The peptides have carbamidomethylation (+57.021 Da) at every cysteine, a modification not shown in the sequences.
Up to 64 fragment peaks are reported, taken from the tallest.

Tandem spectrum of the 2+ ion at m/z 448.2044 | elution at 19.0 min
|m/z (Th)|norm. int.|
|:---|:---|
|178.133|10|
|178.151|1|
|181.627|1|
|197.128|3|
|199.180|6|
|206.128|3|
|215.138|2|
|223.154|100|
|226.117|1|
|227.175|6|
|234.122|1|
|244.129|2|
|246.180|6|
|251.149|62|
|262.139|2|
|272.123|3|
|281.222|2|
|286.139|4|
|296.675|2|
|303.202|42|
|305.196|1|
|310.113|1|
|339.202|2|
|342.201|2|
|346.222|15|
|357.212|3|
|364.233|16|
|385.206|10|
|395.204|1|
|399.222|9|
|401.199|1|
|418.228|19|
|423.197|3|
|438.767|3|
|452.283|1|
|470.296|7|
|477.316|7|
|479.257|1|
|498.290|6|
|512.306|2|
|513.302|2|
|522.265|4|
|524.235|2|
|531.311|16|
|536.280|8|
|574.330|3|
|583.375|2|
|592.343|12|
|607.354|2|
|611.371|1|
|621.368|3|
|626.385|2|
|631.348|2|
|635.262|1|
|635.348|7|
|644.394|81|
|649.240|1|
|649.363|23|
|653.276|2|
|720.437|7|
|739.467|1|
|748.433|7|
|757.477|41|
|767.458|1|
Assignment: ELEDFDK [90%]
Modifications: none
Precursor error: -3.2 ppm
Bonds covered: 3 of 6
Source protein: Pre-rRNA-processing protein ESF1 (ESF1, Q06344)
Matched peaks: {"a2": 215.138, "y2-H2O": 244.129, "y2": 262.139, "y4": 524.235, "y5-H2O": 635.262, "y5": 653.276}
Probably mixed in: HIIIDGVK [z=2] - y2 246.180, b2 251.149, y3 303.202, b3 364.233, y4 418.228, b4 477.316, y5 531.311, b5 592.343, y6 644.394, b6 649.363, b7 748.433, y7 757.477

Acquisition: The specimen is from Saccharomyces cerevisiae. The sample: strain: BY4741; material: isolated vacuoles; genotype: vps35 deletion; time: stationary phase. Proteins were digested with trypsin. How were the spectra acquired? On Orbitrap Eclipse, using HCD.